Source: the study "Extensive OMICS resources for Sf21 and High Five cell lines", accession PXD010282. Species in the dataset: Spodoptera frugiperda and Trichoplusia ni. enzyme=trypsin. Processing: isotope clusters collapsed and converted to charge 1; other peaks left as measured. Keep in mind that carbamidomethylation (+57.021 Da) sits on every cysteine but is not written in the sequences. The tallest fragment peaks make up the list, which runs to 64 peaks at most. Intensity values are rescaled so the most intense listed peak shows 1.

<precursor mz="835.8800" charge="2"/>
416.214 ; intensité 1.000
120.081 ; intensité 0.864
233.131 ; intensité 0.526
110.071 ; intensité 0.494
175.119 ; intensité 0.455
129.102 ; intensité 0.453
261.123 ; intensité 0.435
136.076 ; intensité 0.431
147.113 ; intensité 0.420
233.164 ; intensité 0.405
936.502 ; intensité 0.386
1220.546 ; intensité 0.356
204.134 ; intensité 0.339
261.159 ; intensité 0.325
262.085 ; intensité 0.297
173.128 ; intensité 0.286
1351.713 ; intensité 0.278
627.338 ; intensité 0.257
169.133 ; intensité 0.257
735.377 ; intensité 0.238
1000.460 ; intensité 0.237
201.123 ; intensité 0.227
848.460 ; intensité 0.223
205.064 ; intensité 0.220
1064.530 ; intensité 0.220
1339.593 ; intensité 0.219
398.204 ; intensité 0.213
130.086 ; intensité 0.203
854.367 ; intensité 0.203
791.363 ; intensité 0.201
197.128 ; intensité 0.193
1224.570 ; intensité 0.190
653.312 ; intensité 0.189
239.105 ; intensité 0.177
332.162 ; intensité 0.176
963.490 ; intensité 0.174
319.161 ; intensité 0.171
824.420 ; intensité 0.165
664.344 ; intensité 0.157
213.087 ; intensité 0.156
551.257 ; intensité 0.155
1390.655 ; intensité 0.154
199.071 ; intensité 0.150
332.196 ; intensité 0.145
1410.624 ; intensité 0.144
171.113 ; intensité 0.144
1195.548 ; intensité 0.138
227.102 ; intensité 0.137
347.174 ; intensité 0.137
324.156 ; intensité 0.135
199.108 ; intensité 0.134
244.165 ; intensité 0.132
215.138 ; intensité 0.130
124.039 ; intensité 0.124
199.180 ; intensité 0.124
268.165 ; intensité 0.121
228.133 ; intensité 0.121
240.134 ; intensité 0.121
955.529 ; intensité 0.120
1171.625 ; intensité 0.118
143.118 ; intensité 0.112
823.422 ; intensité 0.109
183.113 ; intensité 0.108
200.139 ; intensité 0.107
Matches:
#1 M(ox)LADCTDLALTGW(diox)R (prob. 85%)
#2 something else (prob. 15%)
Elemental formula: C69H111N19O25S2; Calculated monoisotopic mass: 1669.7440 Da; Precursor mass error: +0.9 ppm; Bonds covered: 10 of 13; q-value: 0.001; Measured neutral mass: 1669.745 Da; Order not shown by the fragments: M1-L2, T11-W13
Ions assigned:
ion	m/z
y1	175.119
y4	551.257
y5	664.344
y6	735.377
y7	848.460
y8	963.490
y9	1064.530
y10	1224.570
y11	1339.593
y12	1410.624
b2	261.123
b3	332.162
y7-NH3^2+	416.214
b2-CH4SO	197.128
b3-CH4SO	268.165
a2	233.131